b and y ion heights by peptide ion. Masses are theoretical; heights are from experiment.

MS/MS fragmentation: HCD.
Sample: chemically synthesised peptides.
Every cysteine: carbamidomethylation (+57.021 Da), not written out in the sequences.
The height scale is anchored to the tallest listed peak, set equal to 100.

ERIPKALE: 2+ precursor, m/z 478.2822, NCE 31
x=148.060 y=38.6 y_1+
x=261.145 y=59.1 y_2+
x=286.151 y=25.0 b_2+
x=312.695 y=6.8 b_5++
x=332.182 y=4.5 y_3+
x=348.214 y=61.4 b_6++
x=399.235 y=38.6 b_3+
x=404.756 y=68.2 b_7++
x=413.761 y=29.5 y_7++
x=460.277 y=6.8 y_4+
x=496.288 y=4.5 b_4+
x=557.329 y=13.6 y_5+
x=624.383 y=95.5 b_5+
x=670.413 y=4.5 y_6+
x=695.420 y=100.0 b_6+
x=808.504 y=9.1 b_7+
x=826.515 y=4.5 y_7+

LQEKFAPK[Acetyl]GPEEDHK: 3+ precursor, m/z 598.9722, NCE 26
x=147.113 y=6.0 y_1+
x=242.150 y=31.0 b_2+
x=284.172 y=20.0 y_2+
x=377.672 y=23.0 y_6++
x=406.183 y=33.0 y_7++
x=492.779 y=18.0 b_8++
x=521.290 y=22.0 b_9++
x=539.762 y=74.0 y_9++
x=575.280 y=5.0 y_10++
x=712.862 y=16.0 y_12++
x=717.393 y=52.0 b_6+
x=754.337 y=31.0 y_6+
x=777.383 y=100.0 y_13++
x=811.358 y=65.0 y_7+
x=841.413 y=23.0 y_14++
x=984.551 y=19.0 b_8+
x=1041.573 y=8.0 b_9+
x=1078.516 y=8.0 y_9+

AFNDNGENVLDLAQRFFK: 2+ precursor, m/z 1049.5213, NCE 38
x=147.113 y=10.0 y_1+
x=219.113 y=27.0 b_2+
x=294.181 y=9.0 y_2+
x=333.156 y=10.0 b_3+
x=441.250 y=10.0 y_3+
x=448.183 y=11.0 b_4+
x=562.226 y=3.0 b_5+
x=569.324 y=3.0 y_9++
x=597.351 y=19.0 y_4+
x=619.247 y=4.0 b_6+
x=725.409 y=21.0 y_5+
x=796.446 y=46.0 y_6+
x=825.934 y=1.0 y_14++
x=862.333 y=1.0 b_8+
x=909.531 y=100.0 y_7+
x=961.401 y=3.0 b_9+
x=1024.557 y=58.0 y_8+
x=1137.641 y=63.0 y_9+
x=1236.710 y=23.0 y_10+
x=1350.753 y=27.0 y_11+
x=1479.795 y=7.0 y_12+
x=1536.817 y=14.0 y_13+
x=1650.860 y=4.0 y_14+
x=1765.887 y=1.0 y_15+

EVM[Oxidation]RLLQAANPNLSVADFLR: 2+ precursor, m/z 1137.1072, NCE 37
x=175.119 y=52.6 y_1+
x=229.118 y=5.3 b_2+
x=435.271 y=100.0 y_3+
x=550.298 y=10.5 y_4+
x=621.336 y=10.5 y_5+
x=720.404 y=7.9 y_6+
x=807.436 y=5.3 y_7+
x=920.520 y=7.9 y_8+
x=949.534 y=7.9 y_17++
x=1131.616 y=31.6 y_10+
x=1142.599 y=5.3 b_10+
x=1245.659 y=15.8 y_11+
x=1316.696 y=13.2 y_12+
x=1387.733 y=23.7 y_13+
x=1515.791 y=13.2 y_14+
x=1628.875 y=13.2 y_15+
x=1741.960 y=10.5 y_16+